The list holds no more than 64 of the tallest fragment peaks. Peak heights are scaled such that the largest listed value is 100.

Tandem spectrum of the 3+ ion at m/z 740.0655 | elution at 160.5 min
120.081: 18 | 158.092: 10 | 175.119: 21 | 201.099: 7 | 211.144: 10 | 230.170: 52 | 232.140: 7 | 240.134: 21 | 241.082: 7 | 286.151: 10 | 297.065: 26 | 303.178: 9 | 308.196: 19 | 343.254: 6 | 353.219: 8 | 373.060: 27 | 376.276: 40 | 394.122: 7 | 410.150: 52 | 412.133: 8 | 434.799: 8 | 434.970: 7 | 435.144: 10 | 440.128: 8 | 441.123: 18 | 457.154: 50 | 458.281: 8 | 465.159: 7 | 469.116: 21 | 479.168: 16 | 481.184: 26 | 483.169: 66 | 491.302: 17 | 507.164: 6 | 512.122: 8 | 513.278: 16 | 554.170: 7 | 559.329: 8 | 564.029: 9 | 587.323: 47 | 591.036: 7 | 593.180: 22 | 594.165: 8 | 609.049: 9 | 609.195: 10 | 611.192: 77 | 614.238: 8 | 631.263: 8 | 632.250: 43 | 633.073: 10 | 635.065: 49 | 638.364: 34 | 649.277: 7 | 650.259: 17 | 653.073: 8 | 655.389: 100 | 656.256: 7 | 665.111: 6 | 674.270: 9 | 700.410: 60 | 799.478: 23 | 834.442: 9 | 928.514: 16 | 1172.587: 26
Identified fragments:
- 376.276: y1 +K[TMT6plex]
- 491.302: y2 +D
- 834.442: y5 +DDL
- 343.254: b1 +[TMT6plex]-I
- 458.281: b2 +D
- 587.323: b3 +E
- 700.410: b4 +L
- 799.478: b5 +V
- 928.514: b6 +E
- 1172.587: b8 +ED
- 559.329: a3
- 230.170: intact tag
Possible identities:
#1 [TMT6plex]-IDELVEEDLVDDLDK[TMT6plex] [secure]
Elemental formula: C91[13C]8H162N18[15N]2O36
Calculated monoisotopic mass: 2217.1670 Da
Error: +3.5 ppm
Bonds covered: 10 of 14
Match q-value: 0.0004
Stretches of unproven order: E7-D8, L9-V10, D11-L13

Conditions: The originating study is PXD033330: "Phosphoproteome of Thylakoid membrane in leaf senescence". The analysed material came from Arabidopsis thaliana. Experimental condition: material: leaf thylakoid membrane; extract: phosphopeptides (Fe3+-NTA IMAC enrichment); fraction: 03. Peptides were generated by digestion with trypsin. Note that the instrument was Q Exactive.